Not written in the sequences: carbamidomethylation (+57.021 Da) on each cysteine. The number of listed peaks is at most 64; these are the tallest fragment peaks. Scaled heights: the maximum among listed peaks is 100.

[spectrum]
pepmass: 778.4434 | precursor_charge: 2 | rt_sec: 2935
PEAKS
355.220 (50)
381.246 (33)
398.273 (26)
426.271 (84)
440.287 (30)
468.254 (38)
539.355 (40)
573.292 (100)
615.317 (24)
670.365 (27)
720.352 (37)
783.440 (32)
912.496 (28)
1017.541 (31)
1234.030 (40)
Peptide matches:
* AVLAALPSIFPQIES | probable
Modified residues: none | Chemical formula: C73H118N16O21 | Explained intensity: 47% | Bond coverage: 4 of 14 | Measured neutral mass: 1554.872 Da
Identified fragments:
426.271: b5
539.355: b6
573.292: y5
720.352: y6
1017.541: y9

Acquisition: Species of origin: Arabidopsis thaliana. Sample conditions: strain: Col-0; time: 2.5 weeks growth; medium: soil, 16 hour photoperiod. The peptides come from proteins digested with trypsin. Instrument: Q Exactive.